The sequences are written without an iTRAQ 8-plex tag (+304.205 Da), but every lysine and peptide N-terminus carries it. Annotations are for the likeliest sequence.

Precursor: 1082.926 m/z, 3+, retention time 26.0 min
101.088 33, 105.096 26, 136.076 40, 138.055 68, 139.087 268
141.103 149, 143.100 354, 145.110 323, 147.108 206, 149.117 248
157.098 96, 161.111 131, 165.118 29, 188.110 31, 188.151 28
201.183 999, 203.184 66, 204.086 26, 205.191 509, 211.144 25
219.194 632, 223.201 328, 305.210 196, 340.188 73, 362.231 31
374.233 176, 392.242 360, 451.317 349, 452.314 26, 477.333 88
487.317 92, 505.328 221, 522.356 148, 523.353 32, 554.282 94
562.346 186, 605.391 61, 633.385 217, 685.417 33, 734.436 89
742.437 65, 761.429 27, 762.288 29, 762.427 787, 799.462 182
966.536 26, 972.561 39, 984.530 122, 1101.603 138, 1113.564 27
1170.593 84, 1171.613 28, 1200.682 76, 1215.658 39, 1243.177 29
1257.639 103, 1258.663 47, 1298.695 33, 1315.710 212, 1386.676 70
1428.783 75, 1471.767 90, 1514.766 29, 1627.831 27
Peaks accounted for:
mz,ion
451.317,y1
522.356,y2
685.417,y3
742.437,y4
799.462,y5
984.530,y7
1113.564,y8
1170.593,y9
1257.639,y10
1386.676,y11
966.536,y13(2+)
1243.177,y18(2+)
392.242,b1
505.328,b2
562.346,b3
633.385,b4
762.427,b5
972.561,b7
1101.603,b8
1200.682,b9
1315.710,b10
1428.783,b11
1298.695,y19-H2O(2+)
487.317,b2-H2O
1215.658,b18-H2O(2+)
477.333,a2
605.391,a4
734.436,a5
211.144,int PL
340.188,int EPL
554.282,int PLEVD
136.076,imm(Y)
305.210,cleaved tag
Matches:
1) SLGAEPLEVDIKESGEGQGGYAK | 0.99
Chemical formula: C121[13C]21H232N35[15N]3O47
Calculated mass: 3245.7548 Da
Share of listed intensity explained: 46%
Bond coverage: 20 of 22
From protein: NAD(P) transhydrogenase, mitochondrial (A0A3Q1H1D4)
Protein positions: 269-291
Protein's organism: Acanthochromis polyacanthus
Observed mass: 3245.756 Da

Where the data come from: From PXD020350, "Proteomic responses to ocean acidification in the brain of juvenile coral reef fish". The material is from Acanthochromis polyacanthus. Sample details: material: whole brain; time: juvenile, 5 weeks old; extract: protein, tryptic peptides, SCX fractionated; mixed channels: control and elevated CO2 (short-term, long-term, inter-generational) for sensitive and tolerant parental phenotypes. Cleaved with trypsin. The mass spectrometer used for acquisition was Q Exactive HF.